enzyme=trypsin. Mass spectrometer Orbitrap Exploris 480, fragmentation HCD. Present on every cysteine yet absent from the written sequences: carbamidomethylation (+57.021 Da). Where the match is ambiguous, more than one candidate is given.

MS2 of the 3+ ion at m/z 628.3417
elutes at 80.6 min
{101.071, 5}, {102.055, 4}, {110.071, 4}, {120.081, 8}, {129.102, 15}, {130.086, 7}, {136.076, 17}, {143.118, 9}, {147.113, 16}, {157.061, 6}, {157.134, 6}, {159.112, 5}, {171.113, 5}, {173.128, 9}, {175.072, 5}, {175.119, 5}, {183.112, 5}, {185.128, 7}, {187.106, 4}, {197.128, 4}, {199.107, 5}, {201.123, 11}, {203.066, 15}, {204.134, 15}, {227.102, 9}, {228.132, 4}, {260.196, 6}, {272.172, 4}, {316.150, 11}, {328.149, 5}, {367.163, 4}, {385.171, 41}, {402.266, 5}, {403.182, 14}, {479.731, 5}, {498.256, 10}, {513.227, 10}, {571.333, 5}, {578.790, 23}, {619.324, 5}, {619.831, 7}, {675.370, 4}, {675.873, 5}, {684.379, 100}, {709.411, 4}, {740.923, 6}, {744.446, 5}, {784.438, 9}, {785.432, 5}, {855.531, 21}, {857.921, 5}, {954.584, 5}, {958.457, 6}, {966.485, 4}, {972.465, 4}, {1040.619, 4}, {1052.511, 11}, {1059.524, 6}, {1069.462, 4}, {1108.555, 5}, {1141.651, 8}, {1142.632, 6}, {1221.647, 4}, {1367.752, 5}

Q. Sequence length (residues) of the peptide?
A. 18 amino acid residues.

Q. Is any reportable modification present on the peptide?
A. No reportable modification.

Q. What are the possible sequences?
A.
* SDISIPETGQPLKDAALK: high

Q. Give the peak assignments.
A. imm. Q (101.07); imm. E (102.06); y1-H2O (129.10); y1-NH3 (130.09); y1 (147.11); int(AL-CO) (157.13); int(IS-CO) (173.13); a2 (175.07); int(IS-H2O) (183.11); int(AL) (185.13); int(PE-CO) (199.11); int(IS) (201.12); b2 (203.07); int(PE) (227.10); y2 (260.20); b3 (316.15); int(PET) (328.15); b4-H2O (385.17); y4 (402.27); b4 (403.18); b5-H2O (498.26); int(PETGQ) (513.23); y11++ (571.33); y13-H2O++ (675.37); y13-H2O++ 13C (675.87); y13++ (684.38); y14++ (740.92); y15++ (784.44); y8 (855.53); y11 (1141.65); y13 (1367.75)